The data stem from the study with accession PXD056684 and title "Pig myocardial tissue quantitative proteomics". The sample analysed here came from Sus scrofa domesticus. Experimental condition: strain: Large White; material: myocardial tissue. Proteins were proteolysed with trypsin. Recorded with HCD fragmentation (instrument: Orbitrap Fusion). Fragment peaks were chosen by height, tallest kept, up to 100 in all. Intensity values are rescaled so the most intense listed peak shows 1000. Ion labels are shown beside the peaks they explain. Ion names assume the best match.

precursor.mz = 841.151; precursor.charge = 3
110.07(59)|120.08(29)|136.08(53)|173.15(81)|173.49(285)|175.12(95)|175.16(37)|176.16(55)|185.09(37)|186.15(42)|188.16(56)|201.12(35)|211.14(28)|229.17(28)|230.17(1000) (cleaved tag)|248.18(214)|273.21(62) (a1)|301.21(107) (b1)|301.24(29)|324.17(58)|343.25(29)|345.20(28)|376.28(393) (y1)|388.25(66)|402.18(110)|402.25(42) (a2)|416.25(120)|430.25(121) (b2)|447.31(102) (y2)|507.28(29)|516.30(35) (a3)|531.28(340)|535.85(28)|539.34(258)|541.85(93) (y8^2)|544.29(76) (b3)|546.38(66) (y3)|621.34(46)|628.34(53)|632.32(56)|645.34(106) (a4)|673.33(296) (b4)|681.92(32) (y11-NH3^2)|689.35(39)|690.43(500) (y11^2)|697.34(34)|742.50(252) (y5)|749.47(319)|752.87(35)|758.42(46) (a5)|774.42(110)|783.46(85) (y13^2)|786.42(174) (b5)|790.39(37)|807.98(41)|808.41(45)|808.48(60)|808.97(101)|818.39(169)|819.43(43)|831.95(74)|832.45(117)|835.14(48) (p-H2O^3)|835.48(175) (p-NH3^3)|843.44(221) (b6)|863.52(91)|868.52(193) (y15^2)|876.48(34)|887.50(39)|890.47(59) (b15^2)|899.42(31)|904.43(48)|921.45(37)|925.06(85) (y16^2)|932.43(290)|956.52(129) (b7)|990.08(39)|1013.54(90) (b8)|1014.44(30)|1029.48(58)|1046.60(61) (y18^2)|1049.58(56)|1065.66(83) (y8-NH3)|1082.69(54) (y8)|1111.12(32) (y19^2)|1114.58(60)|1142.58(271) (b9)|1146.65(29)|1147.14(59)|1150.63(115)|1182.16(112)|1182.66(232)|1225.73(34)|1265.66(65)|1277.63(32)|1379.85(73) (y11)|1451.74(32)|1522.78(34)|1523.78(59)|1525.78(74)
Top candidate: (+229.16)-AENEIGIGEPSLPSRPVVAK(+229.16)
P(correct): 0.99
PTMs: a TMT 6/10/11-plex tag on the N-terminus and a TMT 6/10/11-plex tag on K20
Monoisotopic mass: 2520.4317 Da
Matched intensity: 49%
Cleavages seen: 14 of 19
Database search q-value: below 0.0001
Neutral mass: 2520.431 Da
Order taken from the database: P10-L12, P13-R15, P16-V17
Probably co-isolated: (+229.16)-WDTGENPIYK(+229.16)/2 at m/z 840.95, with 531.28: b2, 539.34: y2, 632.32: b3, 689.35: b4, 749.47: y4, 818.39: b5, 863.52: y5, 932.43: b6, 1029.48: b7, 1049.58: y7, 1150.63: y8, 1265.66: y9